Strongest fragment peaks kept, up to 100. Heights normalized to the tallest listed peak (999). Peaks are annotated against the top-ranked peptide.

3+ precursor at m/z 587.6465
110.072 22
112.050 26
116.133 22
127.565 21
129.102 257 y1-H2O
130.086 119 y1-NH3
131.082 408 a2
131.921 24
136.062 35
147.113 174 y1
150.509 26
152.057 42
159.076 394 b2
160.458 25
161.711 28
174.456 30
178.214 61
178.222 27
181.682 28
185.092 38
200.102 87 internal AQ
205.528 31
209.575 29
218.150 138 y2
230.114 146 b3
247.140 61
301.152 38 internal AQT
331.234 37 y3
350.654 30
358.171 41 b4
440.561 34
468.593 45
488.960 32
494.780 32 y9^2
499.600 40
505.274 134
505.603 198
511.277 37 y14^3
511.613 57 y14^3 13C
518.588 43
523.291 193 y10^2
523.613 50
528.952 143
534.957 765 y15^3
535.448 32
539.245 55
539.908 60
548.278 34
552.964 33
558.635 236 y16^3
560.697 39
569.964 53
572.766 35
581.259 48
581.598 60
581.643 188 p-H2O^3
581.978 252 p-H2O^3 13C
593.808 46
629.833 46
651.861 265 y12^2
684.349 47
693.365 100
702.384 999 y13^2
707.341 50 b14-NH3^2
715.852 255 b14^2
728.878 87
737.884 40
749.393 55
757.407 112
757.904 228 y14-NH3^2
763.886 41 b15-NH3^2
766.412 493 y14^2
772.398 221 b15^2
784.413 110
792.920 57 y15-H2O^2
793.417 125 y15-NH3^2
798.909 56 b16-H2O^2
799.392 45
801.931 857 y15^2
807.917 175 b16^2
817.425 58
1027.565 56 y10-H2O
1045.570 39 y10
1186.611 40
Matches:
1. SAAQTEKGGRTQSQLAK, probability 99%
PTMs: none
Chemical formula: C71H125N25O27
Calculated mass: 1759.9177 Da
Precursor error: -0.0 ppm
Precursor neutral mass: 1759.918 Da
Residues whose order the peaks leave open: E6-K7, G9-Q14

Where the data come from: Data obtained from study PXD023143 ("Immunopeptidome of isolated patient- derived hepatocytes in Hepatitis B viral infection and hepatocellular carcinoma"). Species: Homo sapiens. Conditions of this sample: extract: HLA-I bound peptides (immunoprecipitation). A protease was not used on the sample before the peptides were measured. MS instrument: Orbitrap Fusion Lumos | fragmentation: HCD.